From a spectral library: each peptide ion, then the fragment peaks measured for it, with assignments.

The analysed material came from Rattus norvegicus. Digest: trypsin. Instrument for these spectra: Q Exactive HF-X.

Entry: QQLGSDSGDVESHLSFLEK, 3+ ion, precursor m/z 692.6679
m=1360.670 h=14 (y12)
m=1188.610 h=17 (y10)
m=1185.500 h=11 (b12-H2O)
m=1089.560 h=38 (y9)
m=961.510 h=19
m=960.520 h=44 (y8)
m=910.940 h=12
m=873.480 h=29 (y7)
m=870.360 h=38 (b9-H2O)
m=853.890 h=33 (y16(2+))
m=836.380 h=12
m=825.380 h=22 (y15(2+))
m=814.410 h=14
m=782.370 h=14 (y14(2+) M+1)
m=781.870 h=13 (y14(2+))
m=762.340 h=11 (b15-NH3(2+))
m=761.840 h=11 (b15-H2O(2+))
m=752.830 h=14
m=736.420 h=38 (y6)
m=724.860 h=20
m=724.370 h=27 (y13(2+))
m=687.000 h=27 (precursor-NH3(3+))
m=686.650 h=19
m=681.340 h=19 (y12(2+) M+1)
m=680.840 h=14 (y12(2+))
m=661.780 h=15 (b13-H2O(2+))
m=623.340 h=56 (y5)
m=611.280 h=13 (b6-H2O)
m=594.810 h=13 (y10(2+))
m=555.270 h=11
m=536.310 h=24 (y4)
m=519.170 h=11
m=501.160 h=12
m=494.290 h=14
m=480.760 h=16 (y8(2+))
m=433.250 h=18
m=398.130 h=13
m=389.240 h=29 (y3)
m=375.110 h=15
m=373.170 h=12 (int LGSD)
m=370.210 h=11 (b3)
m=362.200 h=12
m=353.180 h=32 (b3-NH3)
m=352.200 h=16 (b3-H2O)
m=336.150 h=12
m=327.160 h=11
m=325.190 h=19
m=308.160 h=15
m=283.100 h=12
m=276.150 h=38 (y2)
m=260.200 h=13
m=260.090 h=23
m=258.150 h=54 (y2-H2O)
m=257.120 h=39 (b2)
m=251.150 h=12 (int HL)
m=242.080 h=15
m=240.140 h=19
m=240.100 h=100 (b2-NH3)
m=239.110 h=58 (b2-H2O)
m=228.130 h=15
m=223.070 h=11
m=212.100 h=27
m=211.120 h=18
m=203.070 h=16
Estimated confidence: 0.99